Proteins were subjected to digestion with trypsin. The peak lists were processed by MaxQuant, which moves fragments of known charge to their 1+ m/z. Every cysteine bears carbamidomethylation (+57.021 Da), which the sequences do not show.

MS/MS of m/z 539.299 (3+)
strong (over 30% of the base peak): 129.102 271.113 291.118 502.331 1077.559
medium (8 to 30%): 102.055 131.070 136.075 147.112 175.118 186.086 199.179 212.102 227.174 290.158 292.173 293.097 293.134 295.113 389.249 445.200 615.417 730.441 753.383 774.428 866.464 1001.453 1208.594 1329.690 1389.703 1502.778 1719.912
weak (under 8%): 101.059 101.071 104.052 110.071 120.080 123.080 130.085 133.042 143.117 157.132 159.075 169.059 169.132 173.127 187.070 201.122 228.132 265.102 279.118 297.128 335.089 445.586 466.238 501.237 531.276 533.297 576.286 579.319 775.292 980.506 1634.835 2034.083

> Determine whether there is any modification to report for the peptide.
No, none.

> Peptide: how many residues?
14 residues in total.

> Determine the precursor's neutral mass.
1614.875 Da, which is the difference m/z − 1.00728 multiplied by 3.

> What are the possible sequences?
ILKCAGNEDIITLR - almost certain

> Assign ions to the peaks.
102.055 E immonium; 133.042 C(cam) immonium; 169.132 b(3)-H2O++; 175.118 y(1); 199.179 a(2); 227.174 b(2); 389.249 y(3); 501.237 b(9)++; 502.331 y(4); 533.297 precursor-H2O+++; 615.417 y(5); 730.441 y(6); 1389.703 y(12); 1502.778 y(13)

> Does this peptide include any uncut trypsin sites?
Cleavage did not occur after K3; the total is 1.

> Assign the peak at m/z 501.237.
m/z 501.237 is labelled b(9)++, which refers to the first 9 residues (ILKCAGNED), charge 2+.